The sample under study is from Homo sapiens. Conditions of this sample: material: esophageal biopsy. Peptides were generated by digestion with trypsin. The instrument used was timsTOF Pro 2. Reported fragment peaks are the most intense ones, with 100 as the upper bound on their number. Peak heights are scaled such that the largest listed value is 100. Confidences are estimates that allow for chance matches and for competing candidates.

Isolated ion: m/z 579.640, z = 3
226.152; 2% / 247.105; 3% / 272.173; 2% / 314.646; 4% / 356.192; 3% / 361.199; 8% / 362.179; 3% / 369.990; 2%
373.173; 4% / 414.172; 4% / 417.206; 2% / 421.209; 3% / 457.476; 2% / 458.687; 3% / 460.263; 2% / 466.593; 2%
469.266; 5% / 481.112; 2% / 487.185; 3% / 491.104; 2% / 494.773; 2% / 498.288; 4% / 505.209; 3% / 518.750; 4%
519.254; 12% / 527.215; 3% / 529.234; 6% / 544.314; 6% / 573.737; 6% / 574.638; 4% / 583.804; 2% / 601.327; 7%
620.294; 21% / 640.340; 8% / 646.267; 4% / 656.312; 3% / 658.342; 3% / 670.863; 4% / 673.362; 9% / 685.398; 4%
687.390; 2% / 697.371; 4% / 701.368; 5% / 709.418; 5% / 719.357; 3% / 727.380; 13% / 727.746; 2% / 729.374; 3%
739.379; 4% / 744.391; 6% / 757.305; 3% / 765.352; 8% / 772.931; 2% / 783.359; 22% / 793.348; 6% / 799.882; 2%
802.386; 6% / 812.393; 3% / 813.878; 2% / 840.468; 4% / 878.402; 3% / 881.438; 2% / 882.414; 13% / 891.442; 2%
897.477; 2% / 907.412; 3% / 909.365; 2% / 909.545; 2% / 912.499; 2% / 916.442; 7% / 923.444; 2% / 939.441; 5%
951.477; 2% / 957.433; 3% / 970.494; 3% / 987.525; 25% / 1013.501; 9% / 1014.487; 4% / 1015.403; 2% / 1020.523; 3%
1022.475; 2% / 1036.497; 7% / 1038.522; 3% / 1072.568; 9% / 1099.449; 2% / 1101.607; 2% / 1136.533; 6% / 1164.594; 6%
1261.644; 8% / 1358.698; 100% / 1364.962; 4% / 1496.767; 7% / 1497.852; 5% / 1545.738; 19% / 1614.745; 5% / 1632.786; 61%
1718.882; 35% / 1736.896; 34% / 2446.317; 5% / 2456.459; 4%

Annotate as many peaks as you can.
b3-H2O at 361.199 | b3-NH3 at 362.179 | y3-NH3 at 373.173 | internal HPPK at 460.263 | b9-NH3++ at 469.266 | y9++ at 518.750 | y4 at 519.254 | b11-NH3++ at 601.327 | y5 at 620.294 | y13-H2O++ at 739.379 | y6-H2O at 765.352 | y6 at 783.359 | y7 at 882.414 | y8 at 939.441 | y9 at 1036.497 | y10 at 1164.594 | y11 at 1261.644 | y12 at 1358.698 | b14-NH3 at 1545.738 | prec at 1736.896

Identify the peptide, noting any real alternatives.
QIHPPKPGVYTETNR
Estimated confidence: 99%
Competing matches: none found

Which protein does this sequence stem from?
Sciellin (SCEL, O95171), residues 210 to 224.

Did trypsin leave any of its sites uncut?
Zero missed sites.

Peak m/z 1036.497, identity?
Assignment for m/z 1036.497: y9, i.e. the last 9 residues (PGVYTETNR), charge 1+.

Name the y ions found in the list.
y4, y5, y6, y7, y8, y9, y10, y11 and y12.